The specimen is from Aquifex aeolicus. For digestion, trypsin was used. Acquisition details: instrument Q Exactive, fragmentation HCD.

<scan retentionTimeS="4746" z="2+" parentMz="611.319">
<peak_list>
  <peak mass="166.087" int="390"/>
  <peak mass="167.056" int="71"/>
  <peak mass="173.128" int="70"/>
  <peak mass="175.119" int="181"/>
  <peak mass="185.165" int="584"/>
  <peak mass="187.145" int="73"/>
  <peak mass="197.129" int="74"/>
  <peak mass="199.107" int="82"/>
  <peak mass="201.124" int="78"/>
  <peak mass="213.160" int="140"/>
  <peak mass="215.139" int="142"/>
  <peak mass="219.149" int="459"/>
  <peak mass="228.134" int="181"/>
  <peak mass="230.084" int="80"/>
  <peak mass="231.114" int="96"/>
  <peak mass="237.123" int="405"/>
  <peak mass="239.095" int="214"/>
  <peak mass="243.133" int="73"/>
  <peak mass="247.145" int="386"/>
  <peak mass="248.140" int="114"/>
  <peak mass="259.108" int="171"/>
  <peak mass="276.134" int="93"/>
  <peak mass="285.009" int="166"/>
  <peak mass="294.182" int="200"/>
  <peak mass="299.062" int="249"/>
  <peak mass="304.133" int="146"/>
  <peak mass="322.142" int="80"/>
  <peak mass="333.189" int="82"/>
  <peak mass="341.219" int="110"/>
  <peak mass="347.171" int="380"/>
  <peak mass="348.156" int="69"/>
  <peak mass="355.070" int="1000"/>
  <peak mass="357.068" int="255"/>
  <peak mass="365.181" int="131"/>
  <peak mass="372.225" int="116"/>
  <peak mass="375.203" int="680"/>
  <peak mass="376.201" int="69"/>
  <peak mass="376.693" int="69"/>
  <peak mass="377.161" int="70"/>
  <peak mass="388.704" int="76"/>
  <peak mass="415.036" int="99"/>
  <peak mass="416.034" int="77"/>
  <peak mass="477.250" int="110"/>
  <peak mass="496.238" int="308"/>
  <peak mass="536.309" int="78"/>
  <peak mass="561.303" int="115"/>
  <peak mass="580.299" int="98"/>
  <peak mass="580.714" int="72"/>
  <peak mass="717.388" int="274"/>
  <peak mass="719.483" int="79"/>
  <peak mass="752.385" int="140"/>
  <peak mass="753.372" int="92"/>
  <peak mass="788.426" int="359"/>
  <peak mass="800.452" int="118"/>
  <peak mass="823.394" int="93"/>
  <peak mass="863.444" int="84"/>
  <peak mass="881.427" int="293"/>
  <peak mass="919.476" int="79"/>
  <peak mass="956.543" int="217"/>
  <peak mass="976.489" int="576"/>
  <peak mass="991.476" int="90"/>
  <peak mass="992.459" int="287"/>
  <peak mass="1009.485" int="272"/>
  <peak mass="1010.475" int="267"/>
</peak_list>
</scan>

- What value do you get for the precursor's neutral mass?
  1220.623 Da, which is the difference m/z − 1.00728 multiplied by 2.

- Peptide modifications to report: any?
  No, nothing to report.

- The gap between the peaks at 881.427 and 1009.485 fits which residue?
  The interval measures 128.058 and matches glutamine (Q), residue mass 128.059.

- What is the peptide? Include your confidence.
  LVQESEEIFK
Match probability: 0.99
Lower-ranked matches: nothing close

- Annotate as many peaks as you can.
  294.182 = y2 +FK, 536.309 = y4 +EI, 752.385 = y6 +SE, 376.693 = y6(2+), 881.427 = y7 +E, 1009.485 = y8 +Q, 213.160 = b2 +LV, 341.219 = b3 +Q, 991.476 = y8-H2O, 992.459 = y8-NH3, 496.238 = y8-H2O(2+), 185.165 = a2
Another precursor seems to contribute: VM[Oxidation]GMAGVLDSAR, charge 2, m/z 611.80; its peaks: 175.119 = y1, 304.133 = b3, 333.189 = y3, 561.303 = y5, 717.388 = y7, 788.426 = y8, 976.489 = y10